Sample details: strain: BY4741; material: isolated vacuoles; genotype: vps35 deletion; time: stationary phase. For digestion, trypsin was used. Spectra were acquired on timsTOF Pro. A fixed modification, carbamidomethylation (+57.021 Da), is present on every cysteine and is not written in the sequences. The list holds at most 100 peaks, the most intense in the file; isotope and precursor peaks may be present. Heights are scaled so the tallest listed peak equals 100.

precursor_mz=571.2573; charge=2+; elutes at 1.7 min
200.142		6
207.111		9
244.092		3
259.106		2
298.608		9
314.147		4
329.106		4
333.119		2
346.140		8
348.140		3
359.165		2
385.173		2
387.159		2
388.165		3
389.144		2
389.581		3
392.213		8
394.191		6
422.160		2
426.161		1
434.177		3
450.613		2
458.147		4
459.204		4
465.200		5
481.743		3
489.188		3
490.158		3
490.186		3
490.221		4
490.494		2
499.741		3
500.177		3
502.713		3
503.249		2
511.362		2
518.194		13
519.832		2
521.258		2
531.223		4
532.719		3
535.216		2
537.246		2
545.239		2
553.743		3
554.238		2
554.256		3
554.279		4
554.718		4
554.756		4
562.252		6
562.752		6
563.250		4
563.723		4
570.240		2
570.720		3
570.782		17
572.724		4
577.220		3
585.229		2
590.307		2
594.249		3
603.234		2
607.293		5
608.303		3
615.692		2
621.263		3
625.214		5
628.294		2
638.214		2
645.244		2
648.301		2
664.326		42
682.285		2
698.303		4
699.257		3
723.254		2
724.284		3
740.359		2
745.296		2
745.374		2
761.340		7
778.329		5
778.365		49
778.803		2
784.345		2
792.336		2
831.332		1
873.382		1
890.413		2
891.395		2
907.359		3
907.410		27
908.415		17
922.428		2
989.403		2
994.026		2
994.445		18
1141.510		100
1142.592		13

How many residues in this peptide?
Peptide length = 11 residues.

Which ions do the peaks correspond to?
[(392.213, "y4"), (607.293, "y6 +SQ"), (664.326, "y7 +G"), (778.365, "y8 +N"), (907.410, "y9 +E"), (994.445, "y10 +S"), (535.216, "b5"), (503.249, "y5-17"), (761.340, "y8-17"), (346.140, "b3-18"), (518.194, "b5-17"), (907.359, "b9-17"), (207.111, "a2"), (562.252, "p-18^2"), (562.752, "p-17^2"), (1141.510, "p"), (387.159, "int. NGSQ"), (563.250, "p-17^2 iso1"), (908.415, "y9 iso1")]

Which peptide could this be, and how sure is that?
FSENGSQSSAK
Confidence: firm, 99%
Other possibilities: none in contention

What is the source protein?
Spindle pole body component 110 (SPC110, P32380), residues 341 to 351.

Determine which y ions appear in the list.
y4, y6, y7, y8, y9 and y10.

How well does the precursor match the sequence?
Referenced to the computed m/z of 571.2596, the error is -4.1 ppm.